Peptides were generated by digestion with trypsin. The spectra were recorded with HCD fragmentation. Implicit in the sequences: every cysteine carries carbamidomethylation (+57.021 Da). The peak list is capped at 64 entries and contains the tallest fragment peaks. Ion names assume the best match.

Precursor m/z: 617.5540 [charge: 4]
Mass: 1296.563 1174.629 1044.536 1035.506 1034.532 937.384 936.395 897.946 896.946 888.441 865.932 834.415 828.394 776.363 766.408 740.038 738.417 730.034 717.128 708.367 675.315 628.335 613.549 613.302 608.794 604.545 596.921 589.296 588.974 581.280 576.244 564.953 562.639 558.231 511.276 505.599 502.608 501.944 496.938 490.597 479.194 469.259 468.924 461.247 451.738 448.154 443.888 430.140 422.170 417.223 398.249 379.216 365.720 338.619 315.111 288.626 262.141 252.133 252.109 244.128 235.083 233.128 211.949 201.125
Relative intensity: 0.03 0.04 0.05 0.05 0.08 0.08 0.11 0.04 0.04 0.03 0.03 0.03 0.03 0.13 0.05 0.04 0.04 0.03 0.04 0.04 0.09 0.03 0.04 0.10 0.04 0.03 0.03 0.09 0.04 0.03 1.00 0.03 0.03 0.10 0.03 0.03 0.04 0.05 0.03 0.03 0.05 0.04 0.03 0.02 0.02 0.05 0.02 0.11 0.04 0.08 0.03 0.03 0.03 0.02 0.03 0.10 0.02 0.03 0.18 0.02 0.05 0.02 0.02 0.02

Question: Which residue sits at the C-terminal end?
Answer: Lysine, written K.

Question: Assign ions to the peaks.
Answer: y_2 +DK (262.141) | y_3 +C (422.170) | y_4 +G (479.194) | y_5 +P (576.244) | y_5^2 (288.626) | y_6 +V (675.315) | y_7 +T (776.363) | y_8 +C (936.395) | b_2 +NH (252.109) | b_6^2 (379.216) | b_9 +TGE (1044.536) | b_13^2 (766.408) | b_13^3 (511.276) | b_15^2 +CT (896.946) | y_2-H2O (244.128) | y_5-H2O (558.231) | b_2-NH3 (235.083) | b_12-NH3^2 (708.367) | b_15-NH3^2 (888.441) | precursor-NH3^4 (613.302) | int. TV (201.125) | int. PGC (315.111) | int. PGCD (430.140) | precursor-NH3^4 isotope (613.549)

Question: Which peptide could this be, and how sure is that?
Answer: NHVRIHTGEKPYVCTVPGCDK
Estimated confidence: 0.99
Next best: none

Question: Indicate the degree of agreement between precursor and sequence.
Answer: The calculated value is m/z 617.5547, and the resulting error is -1.1 ppm.

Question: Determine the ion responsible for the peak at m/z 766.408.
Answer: The signal at m/z 766.408 corresponds to b_13^2, namely the first 13 residues (NHVRIHTGEKPYV), charge 2+.

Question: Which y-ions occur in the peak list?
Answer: y2, y3, y4, y5, y6, y7 and y8.

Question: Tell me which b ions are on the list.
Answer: b2, b6, b9, b13 and b15.